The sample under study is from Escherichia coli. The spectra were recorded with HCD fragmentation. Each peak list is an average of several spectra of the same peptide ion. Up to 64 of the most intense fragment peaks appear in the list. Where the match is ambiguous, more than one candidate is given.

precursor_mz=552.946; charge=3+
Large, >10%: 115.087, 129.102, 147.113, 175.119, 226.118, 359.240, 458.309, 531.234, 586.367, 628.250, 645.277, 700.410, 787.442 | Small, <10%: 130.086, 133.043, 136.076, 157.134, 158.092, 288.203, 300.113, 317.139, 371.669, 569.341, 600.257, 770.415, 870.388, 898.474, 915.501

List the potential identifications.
{"C[Carbamidomethyl]RVDNPQSNQVALR": "confident, 99%"}

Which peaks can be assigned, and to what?
645.28 = b5, 787.44 = y7, 175.12 = y1, 226.12 = internal PQ, 531.23 = b4, 359.24 = y3, 458.31 = y4, 628.25 = b5-NH3, 700.41 = y6, 586.37 = y5, 770.42 = y7-NH3, 898.47 = y8-NH3, 158.09 = y1-NH3, 870.39 = b7, 288.20 = y2, 371.67 = b6 2+, 133.04 = a1, 915.50 = y8, 569.34 = y5-NH3, 300.11 = b2-NH3, 317.14 = b2